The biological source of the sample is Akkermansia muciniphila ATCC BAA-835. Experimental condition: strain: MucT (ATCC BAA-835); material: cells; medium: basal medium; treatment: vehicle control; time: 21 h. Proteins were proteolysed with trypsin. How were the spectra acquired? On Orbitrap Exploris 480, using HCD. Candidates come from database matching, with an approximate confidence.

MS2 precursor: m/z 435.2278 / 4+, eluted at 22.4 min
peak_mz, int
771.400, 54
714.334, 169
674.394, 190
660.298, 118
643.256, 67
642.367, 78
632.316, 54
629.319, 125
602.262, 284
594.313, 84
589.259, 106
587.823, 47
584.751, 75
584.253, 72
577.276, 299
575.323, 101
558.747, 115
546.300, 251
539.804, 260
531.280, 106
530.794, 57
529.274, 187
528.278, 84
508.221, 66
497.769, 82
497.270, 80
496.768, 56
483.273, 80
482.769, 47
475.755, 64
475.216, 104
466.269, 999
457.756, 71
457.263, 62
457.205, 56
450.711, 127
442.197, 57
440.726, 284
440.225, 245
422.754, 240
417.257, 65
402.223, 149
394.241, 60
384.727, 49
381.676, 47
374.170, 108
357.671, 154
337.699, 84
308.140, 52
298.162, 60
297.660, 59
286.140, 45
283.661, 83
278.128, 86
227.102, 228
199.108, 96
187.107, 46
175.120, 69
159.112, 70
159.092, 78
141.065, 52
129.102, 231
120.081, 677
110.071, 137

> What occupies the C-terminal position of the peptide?
K, that is, lysine.

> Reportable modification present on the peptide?
Nope.

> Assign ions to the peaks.
y3: 417.257
y4: 546.300
y5: 674.394
y5^2: 337.699
y6^2: 394.241
y7^2: 422.754
y8^2: 466.269
y9^2: 539.804
y10^2: 575.323
b2: 227.102
b3: 374.170
b4: 475.216
b5: 589.259
b6: 660.298
y1-H2O: 129.102
y4-NH3: 529.274
y8-H2O^2: 457.263
y8-NH3^2: 457.756
y9-H2O^2: 530.794
b4-H2O: 457.205
a2: 199.108
F immonium: 120.081

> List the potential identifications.
PEFTNAFSGLKENRK
Assignment confidence: high, 99%